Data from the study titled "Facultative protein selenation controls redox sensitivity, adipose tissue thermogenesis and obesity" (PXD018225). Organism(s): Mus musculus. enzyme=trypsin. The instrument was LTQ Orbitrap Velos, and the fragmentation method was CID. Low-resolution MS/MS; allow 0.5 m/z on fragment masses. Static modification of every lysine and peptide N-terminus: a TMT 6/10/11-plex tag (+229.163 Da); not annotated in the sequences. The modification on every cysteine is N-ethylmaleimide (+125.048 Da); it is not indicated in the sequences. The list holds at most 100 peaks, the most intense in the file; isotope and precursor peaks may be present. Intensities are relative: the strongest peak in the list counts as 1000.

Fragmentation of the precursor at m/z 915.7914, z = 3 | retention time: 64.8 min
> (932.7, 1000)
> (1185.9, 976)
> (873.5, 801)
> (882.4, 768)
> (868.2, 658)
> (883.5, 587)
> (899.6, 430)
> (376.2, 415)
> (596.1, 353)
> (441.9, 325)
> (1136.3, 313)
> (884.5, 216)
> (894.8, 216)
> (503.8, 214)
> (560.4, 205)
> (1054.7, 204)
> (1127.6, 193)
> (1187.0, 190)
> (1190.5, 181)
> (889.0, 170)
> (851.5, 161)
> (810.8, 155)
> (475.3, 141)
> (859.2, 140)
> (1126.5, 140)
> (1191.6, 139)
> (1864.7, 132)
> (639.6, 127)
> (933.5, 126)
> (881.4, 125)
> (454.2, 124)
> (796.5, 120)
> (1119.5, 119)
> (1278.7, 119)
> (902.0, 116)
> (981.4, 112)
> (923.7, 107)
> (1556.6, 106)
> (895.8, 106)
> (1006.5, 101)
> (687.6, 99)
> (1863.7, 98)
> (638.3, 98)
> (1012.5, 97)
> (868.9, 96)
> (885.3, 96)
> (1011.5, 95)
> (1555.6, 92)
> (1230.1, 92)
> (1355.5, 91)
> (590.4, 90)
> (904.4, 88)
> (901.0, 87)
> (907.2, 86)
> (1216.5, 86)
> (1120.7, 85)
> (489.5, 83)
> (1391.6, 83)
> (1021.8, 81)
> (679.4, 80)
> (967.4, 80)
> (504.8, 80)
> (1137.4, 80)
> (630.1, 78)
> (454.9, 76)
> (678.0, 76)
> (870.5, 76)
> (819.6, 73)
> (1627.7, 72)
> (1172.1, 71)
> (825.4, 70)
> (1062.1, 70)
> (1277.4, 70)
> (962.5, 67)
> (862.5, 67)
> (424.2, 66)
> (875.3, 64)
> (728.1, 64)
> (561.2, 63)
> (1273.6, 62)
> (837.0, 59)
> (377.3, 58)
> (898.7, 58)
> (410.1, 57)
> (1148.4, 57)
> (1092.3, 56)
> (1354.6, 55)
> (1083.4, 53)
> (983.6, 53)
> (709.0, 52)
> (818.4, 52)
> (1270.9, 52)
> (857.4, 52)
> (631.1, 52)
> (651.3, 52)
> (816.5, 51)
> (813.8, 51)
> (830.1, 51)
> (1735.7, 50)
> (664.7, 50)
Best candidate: QAHLCVLASNCDEPM(ox)YVK
Match probability: 99%
Modified residues: oxidation on M15
Chemical formula: C114[13C]8H191N27[15N]2O36S3
Cleavages seen: 14 of 17
Source protein: Small ribosomal subunit protein eS12 (Rps12, P63323)
Taxon: Mus musculus
Neutral mass: 2744.352 Da
Order not shown by the fragments: Q1-L4
Fragment matches:
- 376.2: y1
- 377.3: y1 iso1
- 441.9: y5^2+
- 454.2: b5^2+
- 475.3: y2
- 503.8: b6^2+
- 560.4: b7^2+
- 596.1: b8^2+
- 638.3: y3
- 639.6: b9^2+
- 678.0: y8^2+
- 679.4: b4
- 810.8: b11^2+
- 813.8: y11^2+
- 868.2: b12^2+
- 870.5: y12^2+
- 882.4: y5
- 932.7: b13^2+
- 981.4: b14^2+
- 1006.5: b6
- 1011.5: y6
- 1054.7: b15^2+
- 1119.5: b7
- 1126.5: y7
- 1136.3: b16^2+
- 1185.9: b17^2+
- 1190.5: b8
- 1191.6: b8 iso1
- 1354.6: y8
- 1391.6: b10
- 1555.6: y10
- 1556.6: y10 iso1
- 1863.7: b13
- 1864.7: b13 iso1